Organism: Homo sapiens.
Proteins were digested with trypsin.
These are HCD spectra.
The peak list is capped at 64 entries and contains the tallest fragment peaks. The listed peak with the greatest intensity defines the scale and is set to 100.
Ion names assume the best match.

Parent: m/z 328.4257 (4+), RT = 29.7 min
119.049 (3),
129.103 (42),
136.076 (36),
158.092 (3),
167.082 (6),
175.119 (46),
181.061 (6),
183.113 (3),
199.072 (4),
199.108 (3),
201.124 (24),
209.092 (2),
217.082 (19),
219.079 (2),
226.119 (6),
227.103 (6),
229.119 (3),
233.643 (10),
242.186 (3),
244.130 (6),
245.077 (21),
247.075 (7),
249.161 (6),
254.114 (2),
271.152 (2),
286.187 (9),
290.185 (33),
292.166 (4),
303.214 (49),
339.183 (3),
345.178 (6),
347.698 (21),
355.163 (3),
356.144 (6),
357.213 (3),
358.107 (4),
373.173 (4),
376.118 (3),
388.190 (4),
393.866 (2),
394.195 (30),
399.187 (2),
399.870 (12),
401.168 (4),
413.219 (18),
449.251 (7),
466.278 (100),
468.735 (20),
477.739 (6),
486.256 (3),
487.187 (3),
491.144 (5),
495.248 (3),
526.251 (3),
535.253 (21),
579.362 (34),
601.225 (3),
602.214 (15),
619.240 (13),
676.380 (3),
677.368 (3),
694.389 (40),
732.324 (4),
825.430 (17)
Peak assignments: y_1 175.119; y_2 303.214; y_3 466.278; y_3++ 233.643; y_4 579.362; y_4++ 290.185; y_5 694.389; y_5++ 347.698; y_6 825.430; y_6++ 413.219; y_7++ 477.739; y_8++ 535.253; y_9+++ 399.870; b_2 242.186; b_3 357.213; b_4 486.256; b_6 732.324; y_1-NH3 158.092; y_2-NH3 286.187; y_3-NH3 449.251; y_5-H2O 676.380; y_5-NH3 677.368; y_5-NH3++ 339.183; y_7-H2O++ 468.735; y_8-H2O++ 526.251; internal DL-CO 201.124; internal DE-CO 217.082; internal MD-CO 219.079; internal DL 229.119; internal KD 244.130; internal DE 245.077; internal MD 247.075; internal YK 292.166; internal KDE-H2O 355.163; internal DEM-H2O 358.107; internal KDE 373.173; internal DEM 376.118; internal DEMD 491.144; Imm-Y 136.076
Likeliest peptide: LKDEMDLYKR
Certainty: secure
PTMs: none | Monoisotopic mass: 1309.6700 Da | Precursor mass error: +2.8 ppm | Share of listed intensity explained: 77% | Source protein: Rab11 family-interacting protein 4 (RAB11FIP4, Q86YS3) | Location: 468-477 | Species: Homo sapiens | Neutral mass: 1309.674 Da | Stretches of unproven order: none